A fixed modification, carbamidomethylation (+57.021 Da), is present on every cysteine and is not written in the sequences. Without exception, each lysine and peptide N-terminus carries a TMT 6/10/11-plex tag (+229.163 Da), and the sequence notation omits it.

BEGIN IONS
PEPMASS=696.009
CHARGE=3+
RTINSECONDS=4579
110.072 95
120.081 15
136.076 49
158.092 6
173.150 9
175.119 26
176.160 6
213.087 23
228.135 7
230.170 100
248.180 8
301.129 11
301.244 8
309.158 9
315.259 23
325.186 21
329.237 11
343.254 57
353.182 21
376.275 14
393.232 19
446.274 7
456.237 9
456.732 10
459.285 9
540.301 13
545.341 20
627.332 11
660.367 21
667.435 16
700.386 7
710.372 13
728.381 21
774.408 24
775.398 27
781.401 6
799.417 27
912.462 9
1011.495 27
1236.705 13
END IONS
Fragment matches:
110.072: imm H
120.081: imm F
136.076: imm Y
158.092: y_1-NH3
175.119: y_1
213.087: internal-PD
230.170: intact tag
301.129: internal-YH
393.232: b_1
446.274: y_4
456.732: y_8++
540.301: b_2
545.341: y_5
627.332: b_3
660.367: y_6
700.386: a_4
710.372: b_4-H2O
728.381: b_4
775.398: y_7
781.401: b_5-H2O
799.417: b_5
912.462: y_8
1011.495: b_7
Suggested sequence: YFSTAPDYHN(deam)DVTGIR [0.95]
Elemental formula: C91[13C]4H137N22[15N]O30
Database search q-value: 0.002
Taxon: Equus caballus
Observed mass: 2085.005 Da

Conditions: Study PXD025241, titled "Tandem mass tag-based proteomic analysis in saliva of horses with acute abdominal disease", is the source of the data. Organism: Equus caballus. Recorded for this sample: material: saliva; mixed conditions: acute abdominal disease and healthy horses with pooled internal standard. enzyme=trypsin. Mass spectrometer used: Q Exactive Plus.